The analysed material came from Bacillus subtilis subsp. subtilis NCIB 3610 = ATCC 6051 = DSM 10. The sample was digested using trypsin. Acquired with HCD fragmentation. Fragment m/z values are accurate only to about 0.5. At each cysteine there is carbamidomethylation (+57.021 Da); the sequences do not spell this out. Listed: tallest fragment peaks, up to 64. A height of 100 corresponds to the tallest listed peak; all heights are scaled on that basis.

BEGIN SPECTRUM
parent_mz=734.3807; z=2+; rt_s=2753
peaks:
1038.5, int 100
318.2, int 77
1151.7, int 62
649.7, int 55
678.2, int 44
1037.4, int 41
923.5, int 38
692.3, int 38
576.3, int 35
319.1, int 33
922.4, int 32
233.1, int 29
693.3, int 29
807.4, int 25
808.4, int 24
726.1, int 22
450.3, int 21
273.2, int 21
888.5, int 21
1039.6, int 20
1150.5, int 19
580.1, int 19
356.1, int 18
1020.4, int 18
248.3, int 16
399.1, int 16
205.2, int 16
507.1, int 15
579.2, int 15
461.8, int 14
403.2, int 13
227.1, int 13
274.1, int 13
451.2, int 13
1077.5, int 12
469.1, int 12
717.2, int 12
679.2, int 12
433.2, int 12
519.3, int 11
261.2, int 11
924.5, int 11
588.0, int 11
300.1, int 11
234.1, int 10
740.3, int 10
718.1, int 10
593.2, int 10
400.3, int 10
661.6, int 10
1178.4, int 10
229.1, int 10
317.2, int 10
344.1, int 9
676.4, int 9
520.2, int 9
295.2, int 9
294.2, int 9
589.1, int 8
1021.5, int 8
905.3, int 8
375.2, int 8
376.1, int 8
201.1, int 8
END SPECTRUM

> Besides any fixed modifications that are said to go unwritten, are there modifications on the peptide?
The answer is no.

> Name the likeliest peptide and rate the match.
  LGFLDDDIERFK (99%)

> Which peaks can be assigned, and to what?
y2 at 294.2; b3-H2O at 300.1; b3 at 318.2; a4 at 403.2; y3 at 450.3; y7^2 at 461.8; y8^2 at 519.3; y4 at 579.2; y10^2 at 649.7; y11^2 at 678.2; y5 at 692.3; y6 at 807.4; y7 at 922.4; y8-NH3 at 1020.4; y8-NH3+i at 1021.5; y8 at 1037.4; y9 at 1150.5

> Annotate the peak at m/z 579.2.
The ion y4 accounts for m/z 579.2: the last 4 residues (ERFK), charge 1+.

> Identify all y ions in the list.
y2, y3, y4, y5, y6, y7, y8, y9, y10 and y11.